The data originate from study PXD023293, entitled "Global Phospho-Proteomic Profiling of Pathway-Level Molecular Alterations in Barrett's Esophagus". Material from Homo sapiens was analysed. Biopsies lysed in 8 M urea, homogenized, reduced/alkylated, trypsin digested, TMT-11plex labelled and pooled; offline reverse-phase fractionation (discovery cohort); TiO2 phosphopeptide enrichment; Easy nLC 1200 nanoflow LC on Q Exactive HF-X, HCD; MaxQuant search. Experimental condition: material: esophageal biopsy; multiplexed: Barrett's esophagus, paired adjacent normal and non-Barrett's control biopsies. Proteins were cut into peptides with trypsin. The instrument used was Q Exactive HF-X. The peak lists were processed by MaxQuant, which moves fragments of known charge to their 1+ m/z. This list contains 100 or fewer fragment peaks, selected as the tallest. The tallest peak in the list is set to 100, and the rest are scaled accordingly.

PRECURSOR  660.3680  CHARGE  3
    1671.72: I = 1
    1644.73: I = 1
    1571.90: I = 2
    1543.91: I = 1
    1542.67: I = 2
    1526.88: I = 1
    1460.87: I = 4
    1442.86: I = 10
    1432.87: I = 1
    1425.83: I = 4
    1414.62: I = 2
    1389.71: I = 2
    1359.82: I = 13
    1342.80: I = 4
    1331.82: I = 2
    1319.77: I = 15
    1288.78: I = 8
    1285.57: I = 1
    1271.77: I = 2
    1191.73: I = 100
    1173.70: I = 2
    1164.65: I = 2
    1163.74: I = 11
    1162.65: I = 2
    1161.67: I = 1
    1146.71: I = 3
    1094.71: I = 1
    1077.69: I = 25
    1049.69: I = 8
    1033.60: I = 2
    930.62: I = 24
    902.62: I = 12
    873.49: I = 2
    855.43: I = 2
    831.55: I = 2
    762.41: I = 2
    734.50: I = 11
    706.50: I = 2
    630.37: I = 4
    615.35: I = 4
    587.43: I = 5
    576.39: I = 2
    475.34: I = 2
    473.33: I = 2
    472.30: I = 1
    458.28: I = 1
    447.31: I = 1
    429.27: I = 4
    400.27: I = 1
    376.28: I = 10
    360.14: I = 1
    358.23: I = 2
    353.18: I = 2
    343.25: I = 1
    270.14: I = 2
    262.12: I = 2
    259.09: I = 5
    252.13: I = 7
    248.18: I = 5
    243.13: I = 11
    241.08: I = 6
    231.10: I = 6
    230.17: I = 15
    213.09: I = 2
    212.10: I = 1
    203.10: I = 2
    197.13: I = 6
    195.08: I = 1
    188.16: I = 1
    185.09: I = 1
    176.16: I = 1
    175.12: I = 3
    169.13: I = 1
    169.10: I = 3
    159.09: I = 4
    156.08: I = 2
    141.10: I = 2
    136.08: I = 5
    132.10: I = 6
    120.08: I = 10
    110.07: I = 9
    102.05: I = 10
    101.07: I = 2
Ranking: {"[+229.1629]-K[+229.1629]FPVFNPATEEEL": 0.99}
PTMs: a TMT 6/10/11-plex tag on the N-terminus and a TMT 6/10/11-plex tag on K1; Mass error: +0.2 ppm; Explained intensity: 74%; Backbone bonds with an ion: 10 of 12; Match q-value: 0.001; Protein: Aldehyde dehydrogenase 1A1 (ALDH1A1, P00352); Organism: Homo sapiens
Matched peaks: 1191.73 (b6) | 1077.69 (b5) | 930.62 (b4) | 230.17 (whole tag) | 1359.82 (b8) | 902.62 (a4) | 243.13 (y2-H2O) | 734.50 (b2) | 1163.74 (a6) | 120.08 (Imm-F) | 102.05 (Imm-E) | 1442.86 (b9-H2O) | 1049.69 (a5) | 1288.78 (b7) | 252.13 (internal PAT-H2O) | 241.08 (internal EE-H2O) | 132.10 (y1) | 231.10 (internal TE) | 197.13 (internal PV) | 259.09 (internal EE) | 587.43 (b1) | 1342.80 (b8-NH3) | 1460.87 (b9) | 169.10 (internal PA) | 213.09 (internal TE-H2O) | 831.55 (b3) | 203.10 (internal TE-CO) | 1571.90 (b10-H2O) | 1331.82 (a8) | 706.50 (a2) | 270.14 (internal PAT) | 262.12 (internal FN) | 141.10 (internal PA-CO) | 212.10 (internal NP) | 360.14 (internal TEE) | 1432.87 (a9) | 169.13 (internal PV-CO)